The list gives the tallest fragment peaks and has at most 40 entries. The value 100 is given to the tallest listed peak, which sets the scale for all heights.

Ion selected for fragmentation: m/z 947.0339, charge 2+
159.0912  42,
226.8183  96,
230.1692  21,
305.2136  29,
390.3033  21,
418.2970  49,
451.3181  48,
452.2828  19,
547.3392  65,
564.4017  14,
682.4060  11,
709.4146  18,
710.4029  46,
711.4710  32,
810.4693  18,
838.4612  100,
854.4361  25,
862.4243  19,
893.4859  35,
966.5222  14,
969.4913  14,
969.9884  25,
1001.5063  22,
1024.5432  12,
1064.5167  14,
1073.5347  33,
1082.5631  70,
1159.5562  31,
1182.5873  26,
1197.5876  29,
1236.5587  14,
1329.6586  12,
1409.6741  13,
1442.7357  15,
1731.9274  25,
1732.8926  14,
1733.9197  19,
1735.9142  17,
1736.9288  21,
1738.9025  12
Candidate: [+304.2071]-ISGFEQTDFLK[+304.2071]
How sure: very high, 99%
Formula: C75[13C]14H139N15[15N]4O25; Monoisotopic mass: 1892.0541 Da; Precursor mass error: -0.4 ppm; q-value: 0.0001; Protein: beta-lactamase (Bd3212, Q6MIE8); Order not fixed by the main ion series: S2-F4, T7-D8
Matched peaks: 838.4612 is b5 | 418.2970 is b1 | 451.3181 is y1 | 711.4710 is y3 | 305.2136 is cleaved tag | 1182.5873 is b8 | 390.3033 is a1 | 709.4146 is b4 | 810.4693 is a5 | 1442.7357 is b10 | 966.5222 is b6 | 564.4017 is y2 | 1329.6586 is b9

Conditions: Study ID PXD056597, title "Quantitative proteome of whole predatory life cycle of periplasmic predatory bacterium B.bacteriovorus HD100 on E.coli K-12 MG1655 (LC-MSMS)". Sampled organism(s): Bdellovibrio bacteriovorus HD100. The sample: strain: HD100 and K-12 MG1655; material: cell pellet; genotype: wild type; medium: Ca/HEPES buffer. The digest was prepared with trypsin. Which instrument? Orbitrap Fusion Lumos.